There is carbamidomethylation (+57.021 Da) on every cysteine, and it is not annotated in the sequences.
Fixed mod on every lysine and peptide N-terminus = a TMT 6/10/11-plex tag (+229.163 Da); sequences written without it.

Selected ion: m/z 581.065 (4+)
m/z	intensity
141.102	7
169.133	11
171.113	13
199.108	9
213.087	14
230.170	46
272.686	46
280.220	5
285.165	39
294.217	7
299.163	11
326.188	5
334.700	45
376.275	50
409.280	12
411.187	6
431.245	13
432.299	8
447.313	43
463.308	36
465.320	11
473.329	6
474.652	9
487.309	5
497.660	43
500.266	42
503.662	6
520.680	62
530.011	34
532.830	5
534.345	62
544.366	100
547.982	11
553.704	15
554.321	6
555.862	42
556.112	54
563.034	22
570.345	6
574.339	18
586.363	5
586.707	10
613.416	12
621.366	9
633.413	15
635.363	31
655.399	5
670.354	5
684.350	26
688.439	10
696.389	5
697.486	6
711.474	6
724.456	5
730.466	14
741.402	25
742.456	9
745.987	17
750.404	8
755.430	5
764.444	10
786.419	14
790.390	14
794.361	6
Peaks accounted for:
- 376.275: y1 +K
- 447.313: y2 +A
- 544.366: y3 +P
- 272.686: y3^2
- 764.444: y10^2
- 431.245: b2 +SN
- 794.361: b5 +S[+79.9663]PV
- 684.350: b8^2 +SEK
- 790.390: b10^2 +PD
- 724.456: y5-18
- 755.430: y10-18^2
- 500.266: b3-98
- 696.389: b5-98
- 635.363: b8-98^2
- 741.402: b10-98^2
- 411.187: int PDPT
- 570.345: int KPD
- 574.339: int SEK
- 230.170: intact tag
Peptide matches:
#1 SNS[+79.9663]PVSEKPDPTPAK: very high, 98%
Monoisotopic mass: 2320.2284 Da; Explained intensity: 40%; Backbone bonds with an ion: 7 of 14; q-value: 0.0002; From protein: Protein kinase C binding protein 1 (Zmynd8, Q80Y82); Residues the ladder does not order: S1-N2, S3-V5, S6-K8, P9-D10, P11-T12

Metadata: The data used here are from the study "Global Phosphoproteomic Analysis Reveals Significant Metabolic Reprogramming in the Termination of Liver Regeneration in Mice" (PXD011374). The sample was taken from Mus musculus. The sample: material: liver; extract: phosphopeptides (IMAC enrichment). Proteins were digested with trypsin. The peptide ions were fragmented by HCD; the mass spectrometer was Q Exactive Plus.